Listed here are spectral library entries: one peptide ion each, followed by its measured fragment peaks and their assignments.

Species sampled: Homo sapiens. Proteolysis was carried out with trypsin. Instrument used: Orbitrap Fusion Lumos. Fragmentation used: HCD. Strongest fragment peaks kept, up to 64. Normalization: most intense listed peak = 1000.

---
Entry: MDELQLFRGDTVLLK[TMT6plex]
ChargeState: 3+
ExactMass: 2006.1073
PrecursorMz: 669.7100
mz_array: [110.071, 120.080, 133.042, 136.075, 159.091, 174.058, 175.118, 178.320, 197.127, 199.180, 201.068, 215.139, 219.079, 227.175, 230.170, 242.150, 245.077, 247.074, 262.085, 358.161, 376.118, 376.276, 447.315, 489.204, 489.361, 523.344, 543.336, 565.862, 594.854, 595.359, 602.446, 632.394, 639.395, 639.897, 695.936, 696.439, 701.515, 717.369, 751.459, 759.966, 760.468, 779.462, 802.560, 816.508, 817.011, 850.500, 866.482, 872.525, 873.016, 881.030, 881.532, 914.500, 938.544, 939.045, 959.496, 1033.542, 1112.625, 1205.567, 1263.605, 1288.611, 1289.608, 1306.604, 1378.692, 1406.675]
intensity_array: [215, 265, 65, 117, 59, 67, 67, 69, 64, 111, 114, 65, 136, 73, 433, 67, 170, 435, 79, 91, 372, 1000, 80, 71, 891, 136, 72, 70, 86, 108, 586, 104, 156, 185, 251, 313, 67, 77, 133, 326, 562, 131, 113, 152, 374, 77, 81, 63, 59, 104, 305, 63, 137, 369, 60, 56, 59, 103, 62, 57, 80, 90, 77, 79]
label: [null, "imm F", null, null, null, null, null, null, null, "int. LL-CO", null, null, "a2", "int. LL", "intact tag", "int. LQ", "int. DE", "b2", null, "int. DEL", "b3", "y1", null, "b4", "y2", null, null, "y8²⁺", null, null, "y3", null, "y9²⁺", "y9²⁺ M+1", "y10²⁺", "y10²⁺ M+1", "y4", null, "y11-NH3²⁺", "y11²⁺", "y11²⁺ M+1", null, "y5", "y12²⁺", null, null, null, null, null, "y13²⁺", null, null, "y14²⁺", null, null, null, null, "b10", null, "b11-H2O", "b11-H2O M+1", "b11", null, null]
Reliability: 0.99